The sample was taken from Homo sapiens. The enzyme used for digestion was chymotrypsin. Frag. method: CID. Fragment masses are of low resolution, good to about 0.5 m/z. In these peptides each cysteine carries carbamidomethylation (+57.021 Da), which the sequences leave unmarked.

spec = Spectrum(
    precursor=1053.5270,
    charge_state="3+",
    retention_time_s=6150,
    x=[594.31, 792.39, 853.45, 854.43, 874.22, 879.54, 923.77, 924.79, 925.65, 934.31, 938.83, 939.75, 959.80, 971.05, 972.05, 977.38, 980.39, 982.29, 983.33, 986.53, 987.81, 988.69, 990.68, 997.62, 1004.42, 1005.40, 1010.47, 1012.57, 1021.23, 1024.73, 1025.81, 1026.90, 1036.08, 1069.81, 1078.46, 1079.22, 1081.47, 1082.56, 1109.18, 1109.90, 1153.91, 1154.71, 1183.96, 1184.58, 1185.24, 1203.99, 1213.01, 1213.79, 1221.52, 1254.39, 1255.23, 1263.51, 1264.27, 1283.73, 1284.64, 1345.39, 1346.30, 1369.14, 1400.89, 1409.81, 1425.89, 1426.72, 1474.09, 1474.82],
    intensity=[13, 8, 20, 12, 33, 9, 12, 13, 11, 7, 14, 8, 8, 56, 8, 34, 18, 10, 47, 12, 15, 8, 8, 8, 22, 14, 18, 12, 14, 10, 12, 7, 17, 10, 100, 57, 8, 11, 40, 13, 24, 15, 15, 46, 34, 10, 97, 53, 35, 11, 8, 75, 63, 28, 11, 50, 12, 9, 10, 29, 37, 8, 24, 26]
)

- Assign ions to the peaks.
  y(20)++ 1078.46
y(23)++ 1213.01
y(24)++ 1263.51
y(22)++ 1184.58
y(16)++ 874.22
y(12)+ 1283.73
y(27)++ 1474.09
b(21)++ 1153.91
b(9)+ 1004.42
y(8)+ 853.45
y(18)++ 980.39
b(9)+ M+1 1005.40
b(17)++ 938.83
y(5)+ 594.31
b(9)-H2O+ 986.53
y(17)++ 923.77
y(8)+ M+1 854.43
y(12)+ M+1 1284.64
b(18)++ 982.29
b(26)++ 1369.14
b(7)+ 792.39
y(10)+ 1081.47

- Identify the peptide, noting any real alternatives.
  VIEEYTGPDPVLVGRLHSDIDSGDGNIKY 99%

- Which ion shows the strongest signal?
  The identity of the m/z 1078.46 peak is y(20)++: the last 20 residues (PVLVGRLHSDIDSGDGNIKY), charge 2+.

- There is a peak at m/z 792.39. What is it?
  The peak at m/z 792.39 belongs to b(7)+, i.e. the first 7 residues (VIEEYTG), charge 1+.

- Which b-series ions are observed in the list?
  b7, b9, b17, b18, b21 and b26.

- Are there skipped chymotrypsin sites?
  3 missed, following Y5, L12 and L16.